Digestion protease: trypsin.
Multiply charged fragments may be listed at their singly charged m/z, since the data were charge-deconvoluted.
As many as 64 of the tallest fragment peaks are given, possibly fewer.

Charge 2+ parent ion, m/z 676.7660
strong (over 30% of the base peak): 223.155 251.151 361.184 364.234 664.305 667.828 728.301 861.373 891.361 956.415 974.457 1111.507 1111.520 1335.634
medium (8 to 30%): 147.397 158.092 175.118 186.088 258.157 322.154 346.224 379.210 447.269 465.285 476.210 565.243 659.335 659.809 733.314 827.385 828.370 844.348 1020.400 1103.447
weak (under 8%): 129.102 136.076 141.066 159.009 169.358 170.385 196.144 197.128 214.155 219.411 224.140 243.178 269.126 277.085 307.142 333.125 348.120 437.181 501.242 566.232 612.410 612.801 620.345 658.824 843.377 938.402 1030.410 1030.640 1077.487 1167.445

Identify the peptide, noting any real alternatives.
NAM(ox)EYYQDM(ox)R (99%)

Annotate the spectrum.
y1 +R (175.118) | y2 +M(ox) (322.154) | y3 +D (437.181) | y4 +Q (565.243) | y5 +Y (728.301) | y6 +Y (891.361) | y7 +E (1020.400) | y8 +M(ox) (1167.445) | b2 +NA (186.088) | b3 +M(ox) (333.125) | y2-CH4SO (258.157) | y4-CH4SO (501.242) | y5-CH4SO (664.305) | y7-CH4SO (956.415) | y8-CH4SO (1103.447) | b3-CH4SO (269.126) | a2 (158.092) | imm Y (136.076)